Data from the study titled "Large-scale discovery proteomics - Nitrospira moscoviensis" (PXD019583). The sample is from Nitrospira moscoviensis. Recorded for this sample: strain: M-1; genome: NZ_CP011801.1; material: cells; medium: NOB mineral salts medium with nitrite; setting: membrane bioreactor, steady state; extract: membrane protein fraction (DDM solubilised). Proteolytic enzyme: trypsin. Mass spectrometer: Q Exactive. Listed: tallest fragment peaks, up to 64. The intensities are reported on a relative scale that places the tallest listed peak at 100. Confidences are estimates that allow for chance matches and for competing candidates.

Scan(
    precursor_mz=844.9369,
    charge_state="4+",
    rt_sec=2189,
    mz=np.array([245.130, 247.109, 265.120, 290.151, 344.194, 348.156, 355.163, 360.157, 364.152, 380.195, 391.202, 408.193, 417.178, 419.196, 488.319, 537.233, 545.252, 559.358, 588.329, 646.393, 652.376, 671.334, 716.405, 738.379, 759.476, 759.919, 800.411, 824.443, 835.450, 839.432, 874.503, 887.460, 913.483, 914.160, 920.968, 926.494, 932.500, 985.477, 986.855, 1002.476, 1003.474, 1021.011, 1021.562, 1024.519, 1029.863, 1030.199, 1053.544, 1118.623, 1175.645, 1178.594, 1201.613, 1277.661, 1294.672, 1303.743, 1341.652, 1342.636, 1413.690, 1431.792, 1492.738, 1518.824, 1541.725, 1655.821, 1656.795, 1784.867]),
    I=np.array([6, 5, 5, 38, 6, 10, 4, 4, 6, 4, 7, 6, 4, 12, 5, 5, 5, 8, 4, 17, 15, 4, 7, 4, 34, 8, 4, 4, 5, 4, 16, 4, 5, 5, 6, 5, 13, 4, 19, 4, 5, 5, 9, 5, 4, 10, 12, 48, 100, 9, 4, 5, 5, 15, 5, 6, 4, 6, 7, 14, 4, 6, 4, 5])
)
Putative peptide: AFAEYGSFTTLRESAQVSGAKGPFDLSASLLR (confidence 0.99)
PTMs: none
Chemical formula: C151H234N40O48
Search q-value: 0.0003
Species: Nitrospira moscoviensis
Measured neutral mass: 3375.718 Da
Fragment matches:
  245.130 int(PF)
  290.151 b3
  344.194 int(SGAK)
  348.156 int(FAE)
  360.157 int(PFD)
  364.152 int(AEY)
  391.202 a4
  417.178 int(GPFD)
  419.196 b4
  488.319 y4
  559.358 y5
  588.329 y11²⁺
  646.393 y6
  652.376 y12²⁺
  716.405 y14²⁺
  759.476 y7
  759.919 y15²⁺
  835.450 y24³⁺
  874.503 y8
  913.483 y26³⁺
  932.500 y27³⁺
  986.855 y28³⁺
  1021.562 y9
  1029.863 y29³⁺
  1030.199 y29³⁺ isotope
  1053.544 y30³⁺
  1118.623 y10
  1175.645 y11
  1178.594 b23²⁺
  1303.743 y12
  1431.792 y14
  1518.824 y15